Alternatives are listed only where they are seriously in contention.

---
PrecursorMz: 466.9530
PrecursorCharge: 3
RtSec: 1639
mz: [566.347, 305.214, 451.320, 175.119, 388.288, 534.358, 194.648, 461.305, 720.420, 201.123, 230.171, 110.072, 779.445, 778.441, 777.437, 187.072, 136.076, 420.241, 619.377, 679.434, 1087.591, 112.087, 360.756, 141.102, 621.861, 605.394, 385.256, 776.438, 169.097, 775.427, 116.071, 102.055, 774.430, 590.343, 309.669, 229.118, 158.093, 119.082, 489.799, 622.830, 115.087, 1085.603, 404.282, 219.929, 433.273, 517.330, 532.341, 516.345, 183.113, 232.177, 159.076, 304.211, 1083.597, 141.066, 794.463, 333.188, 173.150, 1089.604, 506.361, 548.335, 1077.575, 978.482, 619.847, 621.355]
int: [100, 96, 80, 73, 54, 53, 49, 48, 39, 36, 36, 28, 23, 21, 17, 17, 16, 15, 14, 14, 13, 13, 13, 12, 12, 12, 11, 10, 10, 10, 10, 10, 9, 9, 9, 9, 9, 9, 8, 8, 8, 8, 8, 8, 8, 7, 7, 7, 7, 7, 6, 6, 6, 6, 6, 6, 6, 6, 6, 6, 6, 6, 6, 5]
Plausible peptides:
1) TK(tmtpro)ADIDK(tmtpro) | confident, 99%
Elemental formula: C49[13C]14H109N11[15N]4O19 | Matched intensity: 39% | Bonds covered: 6 of 6 | Observed mass: 1397.837 Da
Peaks accounted for: 451.32: y1, 566.35: y2, 679.43: y3, 794.46: y4, 433.27: y6^3, 534.36: b2, 605.39: b3, 720.42: b4, 548.34: y2-H2O, 777.44: y4-NH3, 516.35: b2-H2O, 517.33: b2-NH3, 506.36: a2, 619.38: K(tmtpro)AD internal, 305.21: tag ion

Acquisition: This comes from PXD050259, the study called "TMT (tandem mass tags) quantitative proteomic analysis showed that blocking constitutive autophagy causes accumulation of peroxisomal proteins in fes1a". The sample was taken from Arabidopsis thaliana. Conditions of this sample: material: seedlings; medium: MS solid medium. Digestion protease: trypsin. The instrument was Q Exactive HF, and the fragmentation method was HCD.